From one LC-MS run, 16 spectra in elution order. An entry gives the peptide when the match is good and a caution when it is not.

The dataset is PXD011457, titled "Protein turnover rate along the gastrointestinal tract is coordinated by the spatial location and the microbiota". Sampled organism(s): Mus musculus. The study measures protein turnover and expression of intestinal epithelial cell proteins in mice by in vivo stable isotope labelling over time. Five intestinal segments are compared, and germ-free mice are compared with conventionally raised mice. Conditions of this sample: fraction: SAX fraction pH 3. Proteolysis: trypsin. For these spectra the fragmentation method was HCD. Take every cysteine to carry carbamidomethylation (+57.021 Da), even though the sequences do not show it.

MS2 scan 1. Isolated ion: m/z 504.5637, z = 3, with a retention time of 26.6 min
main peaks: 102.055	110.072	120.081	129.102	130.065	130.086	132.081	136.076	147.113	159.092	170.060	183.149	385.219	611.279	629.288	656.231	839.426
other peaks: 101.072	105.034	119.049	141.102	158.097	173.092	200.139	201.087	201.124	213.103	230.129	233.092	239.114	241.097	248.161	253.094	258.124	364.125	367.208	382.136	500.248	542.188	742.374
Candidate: WAEGDNPIEDHTK
Probability: 99%
Calculated monoisotopic mass: 1510.6688 Da; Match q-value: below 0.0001
Peaks accounted for:
102.055 Imm-E
110.072 Imm-H
129.102 y1-18
130.086 y1-17
147.113 y1
159.092 Imm-W
173.092 internal AE-28
201.087 internal AE
230.129 a2
239.114 internal HT
248.161 y2
253.094 internal DH
258.124 b2
364.125 internal EDH-18
367.208 y3-18
382.136 internal EDH
385.219 y3
500.248 y4
611.279 y5-18
629.288 y5
656.231 b6-17
742.374 y6
839.426 y7

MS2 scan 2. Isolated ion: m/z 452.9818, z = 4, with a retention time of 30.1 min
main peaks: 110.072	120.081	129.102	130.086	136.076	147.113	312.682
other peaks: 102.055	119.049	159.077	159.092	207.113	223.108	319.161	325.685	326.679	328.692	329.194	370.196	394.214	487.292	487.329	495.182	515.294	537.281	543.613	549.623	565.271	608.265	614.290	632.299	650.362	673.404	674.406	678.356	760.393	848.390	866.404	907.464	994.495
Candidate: YSSRALHSFGIRDGDK
Probability: 90%
Calculated monoisotopic mass: 1807.8965 Da; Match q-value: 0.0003
Peaks accounted for:
110.072 Imm-H
120.081 Imm-F
129.102 y1-18
130.086 y1-17
136.076 Imm-Y
147.113 y1
223.108 a2
319.161 y3
537.281 a5
565.271 b5
650.362 a6
678.356 b6
760.393 y7
907.464 y8
994.495 y9

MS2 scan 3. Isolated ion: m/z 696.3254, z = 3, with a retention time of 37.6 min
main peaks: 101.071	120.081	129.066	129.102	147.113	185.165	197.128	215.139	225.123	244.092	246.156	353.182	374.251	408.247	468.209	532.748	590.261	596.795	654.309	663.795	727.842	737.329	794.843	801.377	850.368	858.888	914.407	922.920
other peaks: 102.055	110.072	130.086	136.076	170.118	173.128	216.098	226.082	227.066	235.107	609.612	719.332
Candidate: EIQDFFDCSSRAQEARK
Probability: 99%
Calculated monoisotopic mass: 2085.9538 Da; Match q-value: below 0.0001
Peaks accounted for:
101.071 Imm-Q
102.055 a1
120.081 Imm-F
129.102 y1-18
130.086 y1-17
147.113 y1
215.139 a2
216.098 internal QD-28
225.123 b2-18
244.092 internal QD
353.182 b3-18
374.251 y3
468.209 b4-18
596.795 y10(2+)
654.309 y11(2+)
719.332 y12-17(2+)
727.842 y12(2+)
801.377 y13(2+)
858.888 y14(2+)
914.407 y15-17(2+)
922.920 y15(2+)

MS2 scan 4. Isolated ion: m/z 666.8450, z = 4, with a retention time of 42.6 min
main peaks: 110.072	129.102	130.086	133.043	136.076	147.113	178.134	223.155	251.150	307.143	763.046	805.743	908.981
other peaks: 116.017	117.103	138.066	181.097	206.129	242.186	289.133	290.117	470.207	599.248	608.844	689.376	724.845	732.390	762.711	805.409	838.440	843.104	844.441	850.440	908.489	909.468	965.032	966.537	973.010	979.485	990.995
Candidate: HLKPGDRVAIEPGVPREVDEYCK
Probability: 90%
Calculated monoisotopic mass: 2663.3490 Da; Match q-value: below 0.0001
Peaks accounted for:
110.072 Imm-H
129.102 y1-18
130.086 y1-17
133.043 Imm-C(cam)
136.076 Imm-Y
147.113 y1
223.155 a2
242.186 internal LK
251.150 b2
289.133 y2-18
290.117 y2-17
307.143 y2
470.207 y3
599.248 y4
608.844 b11(2+)
689.376 b19(3+)
724.845 y12(2+)
732.390 b20(3+)
762.711 y20(3+)
763.046 y20(3+)+i
805.409 y21(3+)
805.743 y21(3+)+i
843.104 y22(3+)

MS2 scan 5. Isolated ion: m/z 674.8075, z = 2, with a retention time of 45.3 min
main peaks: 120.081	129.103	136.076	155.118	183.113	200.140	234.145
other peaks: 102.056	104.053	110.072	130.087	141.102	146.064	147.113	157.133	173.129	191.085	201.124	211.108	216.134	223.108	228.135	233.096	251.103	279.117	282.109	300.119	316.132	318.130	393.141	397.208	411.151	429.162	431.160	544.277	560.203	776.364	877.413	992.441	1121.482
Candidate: NIEDTTMFYSK
Probability: 99%
Calculated monoisotopic mass: 1347.6017 Da; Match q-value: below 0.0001
Peaks accounted for:
102.056 Imm-E
104.053 Imm-M
120.081 Imm-F
129.103 y1-18
130.087 y1-17
136.076 Imm-Y
147.113 y1
200.140 a2
211.108 b2-17
216.134 y2-18
223.108 internal YS-28
228.135 b2
233.096 internal TM
234.145 y2
251.103 internal YS
279.117 internal MF
300.119 internal DTT-18
318.130 internal DTT
397.208 y3
544.277 y4
776.364 y6
877.413 y7
992.441 y8
1121.482 y9

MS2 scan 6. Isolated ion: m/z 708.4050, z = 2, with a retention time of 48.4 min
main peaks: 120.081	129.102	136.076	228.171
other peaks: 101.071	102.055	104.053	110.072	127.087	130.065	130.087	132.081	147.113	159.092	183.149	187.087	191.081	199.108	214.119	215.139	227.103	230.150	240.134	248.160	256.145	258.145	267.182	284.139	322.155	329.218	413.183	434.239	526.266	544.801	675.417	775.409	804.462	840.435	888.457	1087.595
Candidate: VKTPWELKWTK
Probability: 99%
Calculated monoisotopic mass: 1414.7973 Da; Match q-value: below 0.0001
Peaks accounted for:
102.055 Imm-E
129.102 y1-18
130.087 y1-17
147.113 y1
159.092 Imm-W
228.171 b2
230.150 y2-18
248.160 y2
329.218 b3
413.183 internal PWE
434.239 y3
526.266 internal PWEL
675.417 y5
804.462 y6
840.435 internal PWELKW
1087.595 y8

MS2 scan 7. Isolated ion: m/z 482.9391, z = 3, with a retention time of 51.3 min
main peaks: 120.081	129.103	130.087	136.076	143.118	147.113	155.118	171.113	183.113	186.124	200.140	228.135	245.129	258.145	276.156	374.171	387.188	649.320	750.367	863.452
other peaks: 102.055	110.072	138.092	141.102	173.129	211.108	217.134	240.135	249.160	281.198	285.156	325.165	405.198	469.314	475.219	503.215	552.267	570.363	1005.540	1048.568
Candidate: NLGIGKITPFEEK picked at isotope +1
Probability: 90%
Calculated monoisotopic mass: 1444.7926 Da
Peaks accounted for:
102.055 Imm-E
120.081 Imm-F
129.103 y1-18
130.087 y1-17
143.118 internal LG-28
147.113 y1
171.113 internal LG
186.124 internal GK
200.140 a2
211.108 b2-17
217.134 internal PF-28
228.135 b2
245.129 internal PF
258.145 y2-18
276.156 y2
285.156 b3
325.165 y5(2+)
374.171 internal PFE
387.188 y3-18
405.198 y3
475.219 internal TPFE
503.215 internal PFEE
552.267 y4
649.320 y5
750.367 y6
863.452 y7
1048.568 y9

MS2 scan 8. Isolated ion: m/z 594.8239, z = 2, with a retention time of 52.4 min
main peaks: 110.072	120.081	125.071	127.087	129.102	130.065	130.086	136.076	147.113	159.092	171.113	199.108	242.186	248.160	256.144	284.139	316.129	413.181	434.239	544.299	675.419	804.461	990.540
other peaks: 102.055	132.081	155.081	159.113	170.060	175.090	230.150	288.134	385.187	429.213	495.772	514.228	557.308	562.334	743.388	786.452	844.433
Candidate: TPWELKWTK
Probability: 99%
Calculated monoisotopic mass: 1187.6339 Da; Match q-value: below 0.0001
Peaks accounted for:
102.055 Imm-E
129.102 y1-18
130.086 y1-17
147.113 y1
159.092 Imm-W
171.113 a2
199.108 b2
230.150 y2-18
242.186 internal LK
248.160 y2
256.144 internal PW-28
284.139 internal PW
288.134 internal WT
316.129 internal WE
385.187 b3
413.181 internal PWE
429.213 internal WEL
434.239 y3
495.772 y7(2+)
514.228 b4
544.299 y8(2+)
557.308 internal WELK
562.334 y4
675.419 y5
786.452 y6-18
804.461 y6
990.540 y7

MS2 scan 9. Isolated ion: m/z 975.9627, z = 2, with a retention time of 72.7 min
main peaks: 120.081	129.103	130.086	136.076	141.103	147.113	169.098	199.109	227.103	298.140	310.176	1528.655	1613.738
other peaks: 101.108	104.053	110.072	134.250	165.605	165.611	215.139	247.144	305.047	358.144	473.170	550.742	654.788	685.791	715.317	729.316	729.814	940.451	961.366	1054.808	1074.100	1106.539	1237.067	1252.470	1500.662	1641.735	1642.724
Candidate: APEMDQFYRSTMAIYK
Probability: 90%
Calculated monoisotopic mass: 1949.9016 Da; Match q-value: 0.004
Peaks accounted for:
101.108 Imm-K
104.053 Imm-M
120.081 Imm-F
129.103 y1-18
130.086 y1-17
136.076 Imm-Y
141.103 a2
147.113 y1
169.098 b2
199.109 internal PE-28
227.103 internal PE
298.140 b3
310.176 y2
358.144 internal PEM
473.170 internal PEMD
654.788 b11-18(2+)
729.316 b12(2+)
729.814 b12(2+)+i
940.451 y15(2+)
1500.662 a13
1528.655 b13
1613.738 a14
1641.735 b14
1642.724 b14+i

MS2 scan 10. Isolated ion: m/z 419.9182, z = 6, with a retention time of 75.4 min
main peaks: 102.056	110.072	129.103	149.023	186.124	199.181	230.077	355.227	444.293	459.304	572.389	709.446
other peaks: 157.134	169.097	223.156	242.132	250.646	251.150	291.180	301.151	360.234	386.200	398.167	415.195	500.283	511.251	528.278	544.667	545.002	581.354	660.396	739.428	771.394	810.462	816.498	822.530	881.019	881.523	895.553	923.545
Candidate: IIGKDNLEALQRPMLLHLVRGK
Probability: 90%
Calculated monoisotopic mass: 2513.4628 Da; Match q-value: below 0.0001
Peaks accounted for:
102.056 Imm-E
110.072 Imm-H
129.103 y1-18
186.124 y2-18
199.181 a2
223.156 internal LH-28
230.077 internal DN
251.150 internal LH
301.151 internal GKD
355.227 y6(2+)
360.234 y3
415.195 internal GKDN
459.304 y4
544.667 y14(3+)
545.002 y14(3+)+i
572.389 y5
709.446 y6
816.498 y14(2+)
822.530 y7
881.019 y15(2+)
881.523 y15(2+)+i

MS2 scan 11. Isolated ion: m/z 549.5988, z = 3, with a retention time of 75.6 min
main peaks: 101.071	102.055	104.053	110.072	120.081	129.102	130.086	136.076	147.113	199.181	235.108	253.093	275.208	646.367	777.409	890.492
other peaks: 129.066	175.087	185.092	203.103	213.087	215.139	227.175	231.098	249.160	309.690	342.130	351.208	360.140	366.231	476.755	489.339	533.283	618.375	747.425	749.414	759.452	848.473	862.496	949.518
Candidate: DFDHYIRFCFVK
Probability: 60%
Not ruled out: something else - 40%
Peaks accounted for:
110.072 Imm-H
120.081 Imm-F
129.102 y1-18
130.086 y1-17
136.076 Imm-Y
147.113 y1
235.108 a2
476.755 y7-17(2+)
Another precursor seems to contribute: ILYVRNLMIETTEETIKK (4+, m/z 549.31): b2 227.175, y2 275.208, y4 489.339, y6 747.425, b6 759.452, y7 848.473, y8 949.518

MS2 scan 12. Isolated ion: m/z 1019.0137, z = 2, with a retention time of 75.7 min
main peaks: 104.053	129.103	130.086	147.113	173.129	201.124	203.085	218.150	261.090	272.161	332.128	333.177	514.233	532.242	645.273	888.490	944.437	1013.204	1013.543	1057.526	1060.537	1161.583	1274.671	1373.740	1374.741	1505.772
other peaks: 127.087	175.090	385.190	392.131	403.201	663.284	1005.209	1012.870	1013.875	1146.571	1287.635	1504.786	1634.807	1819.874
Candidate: SLRGYHRSFGLDDDSLAK
Probability: 70%
Not ruled out: something else - 30%
Peaks accounted for:
129.103 y1-18
130.086 y1-17
147.113 y1
173.129 a2
201.124 b2
218.150 y2
272.161 internal SLA
1161.583 b10
1274.671 b11
1819.874 b16

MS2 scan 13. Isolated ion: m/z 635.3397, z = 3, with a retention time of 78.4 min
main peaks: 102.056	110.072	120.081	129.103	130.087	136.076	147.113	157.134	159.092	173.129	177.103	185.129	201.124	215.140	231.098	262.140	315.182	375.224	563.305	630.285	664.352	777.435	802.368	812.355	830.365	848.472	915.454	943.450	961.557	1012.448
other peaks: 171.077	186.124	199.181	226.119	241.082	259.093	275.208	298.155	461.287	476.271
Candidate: ESEREQAILALTSTLDK
Probability: 98%
Calculated monoisotopic mass: 1902.9898 Da; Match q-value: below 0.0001
Peaks accounted for:
102.056 a1
129.103 y1-18
130.087 y1-17
147.113 y1
157.134 internal AI-28
185.129 internal AI
215.140 internal LT
262.140 y2
375.224 y3
476.271 y4
563.305 y5
664.352 y6
777.435 y7
802.368 a7
812.355 b7-18
830.365 b7
848.472 y8
915.454 a8
943.450 b8
961.557 y9

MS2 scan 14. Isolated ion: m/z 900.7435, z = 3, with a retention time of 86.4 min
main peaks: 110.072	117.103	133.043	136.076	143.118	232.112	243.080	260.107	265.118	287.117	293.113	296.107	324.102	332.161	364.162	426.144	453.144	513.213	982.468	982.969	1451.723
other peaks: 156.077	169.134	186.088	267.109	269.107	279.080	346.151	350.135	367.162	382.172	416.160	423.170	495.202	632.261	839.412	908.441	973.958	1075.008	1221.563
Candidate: VCYEGQPVGEFIRCLQNHPEHM
Probability: 90%
Calculated monoisotopic mass: 2699.2043 Da; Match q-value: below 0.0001
Peaks accounted for:
110.072 Imm-H
133.043 Imm-C(cam)
136.076 Imm-Y
186.088 internal GQ
232.112 a2
260.107 b2
265.118 internal YE-28
267.109 internal EH
269.107 y2-18
287.117 y2
293.113 internal YE
296.107 internal CY-28
324.102 internal CY
346.151 internal HPE-18
350.135 internal YEG
364.162 internal HPE
416.160 y3
423.170 b3
453.144 internal CYE
495.202 y4-18
513.213 y4
632.261 y5-18
973.958 y16-17(2+)
982.468 y16(2+)
982.969 y16(2+)+i
1075.008 y18(2+)

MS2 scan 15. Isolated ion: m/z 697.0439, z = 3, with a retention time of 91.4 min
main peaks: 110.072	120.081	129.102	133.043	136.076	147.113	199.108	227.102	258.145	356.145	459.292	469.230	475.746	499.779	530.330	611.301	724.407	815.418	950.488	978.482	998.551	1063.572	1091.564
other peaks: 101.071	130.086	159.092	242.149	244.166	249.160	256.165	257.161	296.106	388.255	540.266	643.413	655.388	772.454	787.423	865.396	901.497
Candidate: LNRTGLCYLPEELAALQK
Probability: 99%
Calculated monoisotopic mass: 2088.1038 Da; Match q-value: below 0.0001
Peaks accounted for:
101.071 Imm-Q
129.102 y1-18
130.086 y1-17
133.043 Imm-C(cam)
136.076 Imm-Y
147.113 y1
199.108 internal PE-28
227.102 internal PE
242.149 internal LQ
256.165 internal LAA
257.161 y2-18
258.145 y2-17
356.145 internal PEE
388.255 y3
459.292 y4
469.230 internal LPEE
499.779 y9(2+)
530.330 y5
540.266 internal PEELA
611.301 internal PEELAA
643.413 y6
655.388 b6
772.454 y7
787.423 a7
815.418 b7
901.497 y8
950.488 a8
978.482 b8
998.551 y9
1063.572 a9
1091.564 b9

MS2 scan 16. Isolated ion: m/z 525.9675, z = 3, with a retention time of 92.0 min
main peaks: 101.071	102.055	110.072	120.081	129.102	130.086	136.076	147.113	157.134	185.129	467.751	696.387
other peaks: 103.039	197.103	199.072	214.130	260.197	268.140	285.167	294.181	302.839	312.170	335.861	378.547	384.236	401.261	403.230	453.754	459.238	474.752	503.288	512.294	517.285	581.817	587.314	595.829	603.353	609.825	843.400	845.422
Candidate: ALADFIRQNLSSIK
Probability: 90%
Calculated monoisotopic mass: 1574.8780 Da; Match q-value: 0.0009
Peaks accounted for:
101.071 Imm-Q
120.081 Imm-F
129.102 y1-18
130.086 y1-17
147.113 y1
157.134 a2
185.129 b2
260.197 y2
285.167 internal RQ
512.294 internal IRQN
603.353 y10(2+)
696.387 y12(2+)